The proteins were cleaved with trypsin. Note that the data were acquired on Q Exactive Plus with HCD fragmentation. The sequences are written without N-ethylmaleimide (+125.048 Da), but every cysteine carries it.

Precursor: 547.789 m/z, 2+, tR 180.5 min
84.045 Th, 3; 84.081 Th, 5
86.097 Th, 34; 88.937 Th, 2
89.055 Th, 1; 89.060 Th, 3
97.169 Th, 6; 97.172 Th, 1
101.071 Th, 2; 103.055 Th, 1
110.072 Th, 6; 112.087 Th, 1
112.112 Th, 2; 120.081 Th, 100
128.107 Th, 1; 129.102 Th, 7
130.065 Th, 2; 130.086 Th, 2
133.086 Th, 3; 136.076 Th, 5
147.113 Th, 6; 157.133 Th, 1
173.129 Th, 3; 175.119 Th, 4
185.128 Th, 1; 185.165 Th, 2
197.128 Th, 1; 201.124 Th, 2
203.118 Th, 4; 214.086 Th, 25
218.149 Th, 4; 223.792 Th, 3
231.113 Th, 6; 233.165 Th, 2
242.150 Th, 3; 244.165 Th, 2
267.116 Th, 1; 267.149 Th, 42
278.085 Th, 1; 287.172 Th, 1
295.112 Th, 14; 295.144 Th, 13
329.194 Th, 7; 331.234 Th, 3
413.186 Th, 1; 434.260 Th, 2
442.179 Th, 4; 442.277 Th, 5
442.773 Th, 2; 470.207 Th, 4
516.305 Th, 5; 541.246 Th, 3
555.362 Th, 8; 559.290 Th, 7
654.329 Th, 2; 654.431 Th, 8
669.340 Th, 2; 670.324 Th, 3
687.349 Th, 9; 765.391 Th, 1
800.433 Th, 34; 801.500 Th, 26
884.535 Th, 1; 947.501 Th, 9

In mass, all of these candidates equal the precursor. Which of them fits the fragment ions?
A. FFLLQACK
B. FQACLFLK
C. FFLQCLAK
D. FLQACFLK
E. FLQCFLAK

Answer: C

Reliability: 0.99
Labelled peaks: Imm-Q-NH3 at 84.045 | Imm-K-NH3 at 84.081 | Imm-L/I at 86.097 | Imm-Q at 101.071 | Imm-F at 120.081 | y1-H2O at 129.102 | y1-NH3 at 130.086 | y1 at 147.113 | LA-CO internal at 157.133 | LA internal at 185.128 | y2-NH3 at 201.124 | y2 at 218.149 | LQ internal at 242.150 | a2 at 267.149 | b2 at 295.144 | y3 at 331.234 | CLA internal at 413.186 | LQC internal at 470.207 | y4 at 559.290 | y5-NH3 at 670.324 | y5 at 687.349 | y6 at 800.433 | y7 at 947.501
Further peaks fit a co-eluting peptide: FM[+15.9949]FVLLGPR (2+), giving y1 at 175.119 | b2 at 295.112 | y3 at 329.194 | b3 at 442.179 | y4 at 442.277 | b4 at 541.246 | y5 at 555.362 | b5 at 654.329 | y6 at 654.431 | y7 at 801.500